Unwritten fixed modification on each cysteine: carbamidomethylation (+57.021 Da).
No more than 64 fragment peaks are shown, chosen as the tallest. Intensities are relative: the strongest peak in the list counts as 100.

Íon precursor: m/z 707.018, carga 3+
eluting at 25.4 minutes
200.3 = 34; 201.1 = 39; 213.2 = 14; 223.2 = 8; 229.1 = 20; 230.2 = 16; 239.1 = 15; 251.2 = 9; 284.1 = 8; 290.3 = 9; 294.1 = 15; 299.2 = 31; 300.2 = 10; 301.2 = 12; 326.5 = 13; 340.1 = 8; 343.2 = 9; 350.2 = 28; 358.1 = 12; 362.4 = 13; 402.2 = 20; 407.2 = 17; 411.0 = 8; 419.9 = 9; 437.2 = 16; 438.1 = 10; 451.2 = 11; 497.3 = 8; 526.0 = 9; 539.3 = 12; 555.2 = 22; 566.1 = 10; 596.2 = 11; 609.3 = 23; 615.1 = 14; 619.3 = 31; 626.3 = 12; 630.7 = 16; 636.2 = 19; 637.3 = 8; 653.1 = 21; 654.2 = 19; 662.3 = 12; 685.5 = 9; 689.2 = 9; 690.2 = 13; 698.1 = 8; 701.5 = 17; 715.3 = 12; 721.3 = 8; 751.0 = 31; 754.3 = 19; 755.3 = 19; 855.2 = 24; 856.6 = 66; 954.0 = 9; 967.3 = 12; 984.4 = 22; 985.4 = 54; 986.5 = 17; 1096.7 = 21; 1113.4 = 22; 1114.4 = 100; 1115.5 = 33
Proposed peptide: VIHTYHIEGAGGGHAPDIM[Oxidation]K, 0.99
PTMs: oxidation on M19; Calculated mass: 2118.0317 Da; Share of listed intensity explained: 23%; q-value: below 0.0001; Measured neutral mass: 2118.032 Da; Residues whose order the peaks leave open: V1-I2, Y5-E8, G9-H14, P16-D17, M19-K20
Annotated peaks: 294.1 y2, 407.2 y3, 619.3 y5, 690.2 y6, 954.0 y18^2, 213.2 b2, 350.2 b3, 451.2 b4, 497.3 b8^2, 715.3 b14^2, 751.0 b15^2, 856.6 b17^2, 609.3 b12-H2O^2 or b18^3

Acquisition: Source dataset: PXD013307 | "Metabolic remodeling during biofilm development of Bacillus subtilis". The biological material was derived from Bacillus subtilis subsp. subtilis NCIB 3610 = ATCC 6051 = DSM 10. Proteins were proteolysed with trypsin. The peptide ions were fragmented by HCD. Fragment masses are of low resolution, good to about 0.5 m/z.